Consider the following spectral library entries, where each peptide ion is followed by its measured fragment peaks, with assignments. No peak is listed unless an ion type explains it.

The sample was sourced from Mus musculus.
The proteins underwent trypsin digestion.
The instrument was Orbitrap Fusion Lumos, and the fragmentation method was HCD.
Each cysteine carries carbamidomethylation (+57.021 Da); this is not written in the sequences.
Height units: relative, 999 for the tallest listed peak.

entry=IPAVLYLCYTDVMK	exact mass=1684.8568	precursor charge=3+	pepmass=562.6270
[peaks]
916.394 [537](y7) 756.366 [843](y6)
657.399 [782](b6) 629.405 [321](a6)
593.299 [580](y5) 544.313 [656](internal-PAVLY)
540.177 [241](internal-CYTD) 494.334 [333](b5)
492.248 [148](y4) 381.250 [628](b4)
377.222 [294](y3) 278.152 [160](y2)
268.166 [320](internal-PAV) 147.112 [211](y1)
136.075 [999](Y immonium) 133.042 [608](C(cam) immonium)
129.102 [164](y1-H2O)
P(correct): 0.99

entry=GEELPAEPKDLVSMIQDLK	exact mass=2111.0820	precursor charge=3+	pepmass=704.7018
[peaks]
1387.770 [155](y12 iso1) 1386.763 [140](y12)
1161.614 [71](y10) 954.508 [45](y17-H2O++)
933.501 [84](y8) 898.992 [129](y16++)
842.956 [999](y15++ iso1) 842.455 [886](y15++)
834.441 [405](y7) 749.400 [84](y13-H2O++)
747.405 [90](y6) 693.888 [230](y12++)
616.364 [89](y5) 503.281 [124](y4)
429.196 [80](b4) 401.202 [71](a4)
375.224 [68](y3) 357.176 [55](internal-IQD)
316.113 [594](b3) 298.139 [284](internal-PAE)
298.105 [63](b3-H2O) 260.196 [161](y2)
243.133 [45](internal-EL) 226.153 [97](internal-PK)
215.138 [57](internal-EL-CO) 187.070 [847](b2)
169.096 [152](internal-PA) 159.075 [318](a2)
147.112 [87](y1) 141.101 [70](internal-PA-CO)
129.101 [134](y1-H2O)
P(correct): 0.99